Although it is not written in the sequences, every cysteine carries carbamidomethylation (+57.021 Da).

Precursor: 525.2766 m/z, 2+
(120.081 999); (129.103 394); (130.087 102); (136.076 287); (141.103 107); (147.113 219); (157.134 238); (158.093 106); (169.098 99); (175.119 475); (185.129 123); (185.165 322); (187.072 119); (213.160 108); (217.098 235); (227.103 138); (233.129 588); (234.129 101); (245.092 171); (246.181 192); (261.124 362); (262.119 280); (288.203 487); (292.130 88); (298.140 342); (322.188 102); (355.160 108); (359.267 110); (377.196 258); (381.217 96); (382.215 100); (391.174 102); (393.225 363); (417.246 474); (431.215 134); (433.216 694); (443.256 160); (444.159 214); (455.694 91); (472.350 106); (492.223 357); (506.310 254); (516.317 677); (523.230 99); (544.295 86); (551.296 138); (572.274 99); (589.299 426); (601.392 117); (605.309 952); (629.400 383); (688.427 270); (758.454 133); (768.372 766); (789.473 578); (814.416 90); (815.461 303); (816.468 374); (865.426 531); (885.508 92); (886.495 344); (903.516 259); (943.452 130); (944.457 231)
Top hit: LAPYIDAMR, confident
Precursor error: +1.0 ppm
Matched intensity: 27%
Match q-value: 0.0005
Residues whose order the peaks leave open: L1-A2, A7-M8
Fragment assignments:
(120.081 999) ?; (129.103 394) ?; (130.087 102) ?; (136.076 287) imm Y; (141.103 107) ?; (147.113 219) ?; (157.134 238) a2; (158.093 106) y1-NH3; (169.098 99) ?; (175.119 475) y1; (185.129 123) b2; (185.165 322) ?; (187.072 119) ?; (213.160 108) ?; (217.098 235) ?; (227.103 138) ?; (233.129 588) ?; (234.129 101) ?; (245.092 171) ?; (246.181 192) ?; (261.124 362) ?; (262.119 280) ?; (288.203 487) ?; (292.130 88) ?; (298.140 342) ?; (322.188 102) ?; (355.160 108) ?; (359.267 110) ?; (377.196 258) y3; (381.217 96) ?; (382.215 100) ?; (391.174 102) ?; (393.225 363) ?; (417.246 474) ?; (431.215 134) ?; (433.216 694) y7++; (443.256 160) ?; (444.159 214) ?; (455.694 91) ?; (472.350 106) ?; (492.223 357) y4; (506.310 254) ?; (516.317 677) ?; (523.230 99) ?; (544.295 86) ?; (551.296 138) ?; (572.274 99) ?; (589.299 426) ?; (601.392 117) ?; (605.309 952) y5; (629.400 383) ?; (688.427 270) ?; (758.454 133) ?; (768.372 766) y6; (789.473 578) ?; (814.416 90) ?; (815.461 303) ?; (816.468 374) ?; (865.426 531) y7; (885.508 92) ?; (886.495 344) ?; (903.516 259) ?; (943.452 130) ?; (944.457 231) ?
Likely interfering peptide: FNTSELIVK (2+, m/z 525.80): 147.113 = y1 | 246.181 = y2 | 262.119 = b2 | 359.267 = y3 | 472.350 = y4 | 601.392 = y5 | 688.427 = y6 | 789.473 = y7 | 903.516 = y8

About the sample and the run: The biological material was derived from Moorella thermoacetica ATCC 39073. Sample conditions: strain: ATCC 39073. For digestion, trypsin was used. The instrument in this experiment was Orbitrap Fusion Lumos; ions were fragmented by HCD.